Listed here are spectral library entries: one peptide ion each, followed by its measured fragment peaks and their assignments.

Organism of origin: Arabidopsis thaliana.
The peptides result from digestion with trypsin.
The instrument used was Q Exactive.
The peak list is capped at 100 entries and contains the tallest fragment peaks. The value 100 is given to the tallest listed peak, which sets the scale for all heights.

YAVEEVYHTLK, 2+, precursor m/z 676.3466
136.076 | 100 (immonium Y)
207.113 | 59 (a2)
235.107 | 55 (b2)
779.401 | 29
129.102 | 25 (y1-18)
110.072 | 20 (immonium H)
187.144 | 19 (internal TL-28)
120.081 | 18
623.313 | 15
1018.518 | 15 (y8)
147.113 | 15 (y1)
498.305 | 13 (y4)
229.118 | 12 (internal VE)
143.118 | 12 (internal AV-28)
661.368 | 11 (y5)
130.086 | 10 (y1-17)
201.123 | 9 (internal VE-28)
175.119 | 9
889.484 | 8 (y7)
361.243 | 8 (y3)
1080.567 | 7
358.162 | 7 (internal VEE)
239.113 | 7 (internal HT)
480.293 | 7 (y4-18)
301.129 | 7 (internal YH)
171.113 | 7 (internal AV)
760.437 | 7 (y6)
892.493 | 6
119.049 | 5
215.138 | 5 (internal TL)
759.326 | 5
494.276 | 5
189.087 | 4
116.071 | 3
1118.583 | 3 (y9 isotope)
101.071 | 3
102.056 | 3 (immonium E)
1117.586 | 3 (y9)
131.118 | 2
501.254 | 2 (y8-17^2+)
722.384 | 1
229.099 | 1
259.094 | 1 (internal EE)
402.180 | 1 (internal YHT)
Probability correct: 99%

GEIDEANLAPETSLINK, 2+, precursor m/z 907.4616
901.499 | 100 (y8)
972.539 | 53 (y9)
187.071 | 30 (b2)
528.266 | 27 (internal PETSL)
261.155 | 25 (y2)
245.077 | 22 (internal DE)
328.150 | 21 (internal PET)
129.102 | 20 (y1-18)
675.405 | 17 (y6)
510.256 | 16
415.184 | 15 (b4)
500.271 | 15
397.172 | 15 (b4-18)
374.240 | 14 (y3)
641.355 | 14
227.103 | 13 (internal PE)
159.112 | 13
574.356 | 12 (y5)
316.114 | 12 (internal DEA)
310.139 | 11 (internal PET-18)
1085.615 | 10 (y10)
217.082 | 9 (internal DE-28)
229.118 | 9 (internal ID)
175.118 | 9
1199.670 | 8 (y11)
300.156 | 8 (b3)
228.134 | 7 (internal NL)
543.236 | 7
487.323 | 7 (y4)
581.297 | 7
136.076 | 6
159.076 | 5 (a2)
199.181 | 5
712.274 | 5 (b7-17)
299.170 | 5 (internal ANL)
526.211 | 5 (b5-18)
201.123 | 5 (internal SL)
226.119 | 4
599.301 | 4
1270.686 | 4 (y12)
147.112 | 4 (y1)
358.162 | 4 (internal EID)
468.205 | 4
244.129 | 4 (y2-17)
200.139 | 4 (internal NL-28)
186.088 | 2 (internal AN)
141.066 | 2
213.087 | 2
884.476 | 2 (y8-17)
633.330 | 2
302.099 | 2
1093.467 | 2
502.180 | 2
130.086 | 2 (y1-17)
883.479 | 2 (y8-18)
752.483 | 2
Probability correct: 99%